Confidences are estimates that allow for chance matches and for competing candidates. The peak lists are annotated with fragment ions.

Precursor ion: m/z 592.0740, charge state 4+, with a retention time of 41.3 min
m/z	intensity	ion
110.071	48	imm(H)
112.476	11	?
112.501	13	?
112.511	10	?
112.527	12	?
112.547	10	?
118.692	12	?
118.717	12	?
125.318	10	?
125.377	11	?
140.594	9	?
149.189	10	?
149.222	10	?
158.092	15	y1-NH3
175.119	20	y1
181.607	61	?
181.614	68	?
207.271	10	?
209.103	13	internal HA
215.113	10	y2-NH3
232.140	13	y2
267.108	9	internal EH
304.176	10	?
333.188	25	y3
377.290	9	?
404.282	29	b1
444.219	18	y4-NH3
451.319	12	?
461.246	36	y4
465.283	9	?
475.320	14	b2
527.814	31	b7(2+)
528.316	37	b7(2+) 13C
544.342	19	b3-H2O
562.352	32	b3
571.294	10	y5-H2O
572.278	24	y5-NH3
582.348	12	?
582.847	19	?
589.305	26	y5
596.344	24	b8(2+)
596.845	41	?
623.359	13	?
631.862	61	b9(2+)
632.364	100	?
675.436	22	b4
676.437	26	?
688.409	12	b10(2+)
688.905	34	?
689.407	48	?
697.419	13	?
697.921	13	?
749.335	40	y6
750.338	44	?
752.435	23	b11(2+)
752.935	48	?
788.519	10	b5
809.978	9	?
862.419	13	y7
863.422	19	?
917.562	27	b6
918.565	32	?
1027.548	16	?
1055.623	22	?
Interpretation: [TMTpro]-VASLLEHHALQLC[Carbamidomethyl]QQTGR
Match probability: 0.99
Mods: a TMTpro tag on the N-terminus and carbamidomethylation on C13
Elemental formula: C95[13C]7H170N30[15N]2O30S
Theoretical neutral mass: 2364.2657 Da
Bond coverage: 17 of 17
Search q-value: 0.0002
From protein: Coiled-coil domain-containing protein 22 (CCDC22, O60826)
Measured neutral mass: 2364.267 Da

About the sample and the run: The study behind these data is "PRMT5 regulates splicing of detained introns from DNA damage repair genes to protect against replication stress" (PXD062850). Sample: Homo sapiens. Proteolytic enzyme: trypsin. Spectra from Orbitrap Eclipse, fragmentation method HCD.